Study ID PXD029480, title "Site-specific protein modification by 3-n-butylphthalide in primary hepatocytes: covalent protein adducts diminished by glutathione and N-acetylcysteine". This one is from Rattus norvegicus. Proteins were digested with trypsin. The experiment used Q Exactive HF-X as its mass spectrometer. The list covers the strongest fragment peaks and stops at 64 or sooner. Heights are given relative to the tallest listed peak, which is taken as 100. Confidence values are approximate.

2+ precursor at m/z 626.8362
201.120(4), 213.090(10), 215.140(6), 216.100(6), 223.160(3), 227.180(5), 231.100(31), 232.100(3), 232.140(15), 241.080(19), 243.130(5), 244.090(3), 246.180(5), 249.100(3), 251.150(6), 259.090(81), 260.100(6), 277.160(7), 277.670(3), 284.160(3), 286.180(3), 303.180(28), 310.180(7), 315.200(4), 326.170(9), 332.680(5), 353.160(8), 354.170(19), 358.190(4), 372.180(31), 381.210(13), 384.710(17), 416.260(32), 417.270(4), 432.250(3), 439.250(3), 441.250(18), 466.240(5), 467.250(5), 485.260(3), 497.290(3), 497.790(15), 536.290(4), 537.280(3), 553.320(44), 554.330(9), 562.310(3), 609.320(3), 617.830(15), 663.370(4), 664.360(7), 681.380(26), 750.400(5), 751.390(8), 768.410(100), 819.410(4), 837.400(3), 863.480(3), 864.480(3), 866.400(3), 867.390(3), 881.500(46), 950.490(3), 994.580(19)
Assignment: EELLSQHLAGR
Probability: 0.99
Modifications: none
Chemical formula: C53H89N17O18
Precursor error: +0.6 ppm
Explained intensity: 81%
Bonds covered: 9 of 10
Protein: Epiplakin 1 (Eppk1, A0A8I6AHY5)
Species: Rattus norvegicus
Measured neutral mass: 1251.658 Da
Assignments:
231.10: a2
232.14: y2
241.08: b2-H2O
251.15: int(HL)
259.09: b2
277.16: y5++
303.18: y3
332.68: y6-NH3++
354.17: b3-H2O
372.18: b3
384.71: y7++
416.26: y4
432.25: y8-H2O++
441.25: y8++
466.24: int(LSQH)
467.25: b4-H2O
485.26: b4
497.79: y9++
536.29: y5-NH3
553.32: y5
562.31: y10++
617.83: precursor-H2O++
664.36: y6-NH3
681.38: y6
750.40: y7-H2O
751.39: y7-NH3
768.41: y7
819.41: b7-H2O
837.40: b7
863.48: y8-H2O
864.48: y8-NH3
881.50: y8
950.49: b8
994.58: y9